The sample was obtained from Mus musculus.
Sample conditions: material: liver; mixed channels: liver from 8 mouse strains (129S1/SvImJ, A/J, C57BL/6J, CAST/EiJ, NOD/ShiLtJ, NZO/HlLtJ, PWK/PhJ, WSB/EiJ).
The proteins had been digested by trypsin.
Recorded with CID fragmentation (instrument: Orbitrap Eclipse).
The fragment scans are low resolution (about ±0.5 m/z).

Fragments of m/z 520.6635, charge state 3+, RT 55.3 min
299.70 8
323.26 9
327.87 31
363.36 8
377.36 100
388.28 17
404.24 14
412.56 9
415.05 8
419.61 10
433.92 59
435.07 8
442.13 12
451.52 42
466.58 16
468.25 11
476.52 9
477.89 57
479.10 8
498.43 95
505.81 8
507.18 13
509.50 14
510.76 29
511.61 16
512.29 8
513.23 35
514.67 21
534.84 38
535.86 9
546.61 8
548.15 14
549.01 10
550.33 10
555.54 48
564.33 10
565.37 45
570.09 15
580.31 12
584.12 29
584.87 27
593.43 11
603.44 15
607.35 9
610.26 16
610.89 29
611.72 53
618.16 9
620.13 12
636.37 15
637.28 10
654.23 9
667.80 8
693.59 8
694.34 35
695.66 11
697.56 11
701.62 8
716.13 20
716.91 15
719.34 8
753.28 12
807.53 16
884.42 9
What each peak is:
mz,ion
327.87,b_3^2+
377.36,b_4^2+
404.24,y_4^2+
433.92,b_5^2+
451.52,y_1
498.43,b_6^2+
513.23,a_2
555.54,b_7^2+
565.37,y_2
694.34,y_3
807.53,y_4
Peptide: [+304.2071]-HVLVIENK[+304.2071]
Estimated confidence: 99%
Competing matches: none
Modifications: a TMTpro tag on the N-terminus and a TMTpro tag on K8 | Precursor mass error: -0.3 ppm | Backbone bonds with an ion: 5 of 7 | Source protein: Lysosomal alpha-mannosidase (Man2b1, O09159) | Protein's organism: Mus musculus | Peptide ends: one end was not made by the enzyme | Order not fixed by the main ion series: H1-L3